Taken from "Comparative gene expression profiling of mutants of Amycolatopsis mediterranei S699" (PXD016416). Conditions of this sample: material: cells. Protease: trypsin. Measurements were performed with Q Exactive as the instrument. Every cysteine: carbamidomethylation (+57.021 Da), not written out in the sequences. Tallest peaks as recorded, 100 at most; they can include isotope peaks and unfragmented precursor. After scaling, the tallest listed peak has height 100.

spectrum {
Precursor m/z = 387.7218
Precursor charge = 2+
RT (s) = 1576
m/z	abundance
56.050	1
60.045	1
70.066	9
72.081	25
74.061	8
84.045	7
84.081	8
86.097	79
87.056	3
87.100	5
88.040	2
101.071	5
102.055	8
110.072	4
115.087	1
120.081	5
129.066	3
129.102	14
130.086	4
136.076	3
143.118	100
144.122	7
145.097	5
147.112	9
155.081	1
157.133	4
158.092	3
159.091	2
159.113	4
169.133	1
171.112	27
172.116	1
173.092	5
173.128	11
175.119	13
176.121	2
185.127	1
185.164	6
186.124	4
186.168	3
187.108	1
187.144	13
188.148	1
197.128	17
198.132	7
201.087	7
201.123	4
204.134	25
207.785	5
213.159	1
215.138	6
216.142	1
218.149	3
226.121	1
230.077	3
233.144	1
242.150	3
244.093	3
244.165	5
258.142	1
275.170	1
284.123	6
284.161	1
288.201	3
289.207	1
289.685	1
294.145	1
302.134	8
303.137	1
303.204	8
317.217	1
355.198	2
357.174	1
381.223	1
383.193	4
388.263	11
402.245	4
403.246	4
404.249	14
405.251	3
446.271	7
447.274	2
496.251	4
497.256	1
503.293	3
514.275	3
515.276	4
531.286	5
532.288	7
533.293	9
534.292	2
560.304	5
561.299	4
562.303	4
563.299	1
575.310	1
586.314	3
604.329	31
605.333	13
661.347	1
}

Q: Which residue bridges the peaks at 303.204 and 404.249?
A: For a gap of 101.045, the match is threonine (T), with residue mass 101.048.

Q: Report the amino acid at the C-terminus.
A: Lysine (K)

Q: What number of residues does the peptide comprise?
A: It contains 8 residues.

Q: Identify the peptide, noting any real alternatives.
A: GLAETVGK (0.99)

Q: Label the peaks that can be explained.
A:
72.081 → immonium V
74.061 → immonium T
84.045 → immonium E-18
84.081 → immonium K-17
86.097 → immonium L/I
87.100 → immonium L/I iso1
102.055 → immonium E
129.102 → y1-18
130.086 → y1-17
143.118 → a2
144.122 → a2 iso1
147.112 → y1
157.133 → int LA-28
171.112 → b2
172.116 → b2 iso1
173.092 → int AE-28
173.128 → int TV-28
185.127 → int LA
186.124 → y2-18
187.108 → y2-17
201.087 → int AE
201.123 → int TV
204.134 → y2
242.150 → b3
258.142 → y5-18(2+)
284.123 → int AET-18
302.134 → int AET
303.137 → int AET iso1
303.204 → y3
404.249 → y4
405.251 → y4 iso1
515.276 → y5-18
533.293 → y5
534.292 → y5 iso1
586.314 → y6-18
604.329 → y6
605.333 → y6 iso1

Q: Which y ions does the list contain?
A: y1, y2, y3, y4, y5 and y6.

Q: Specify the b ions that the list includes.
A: b2 and b3.

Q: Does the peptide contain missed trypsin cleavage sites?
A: None present.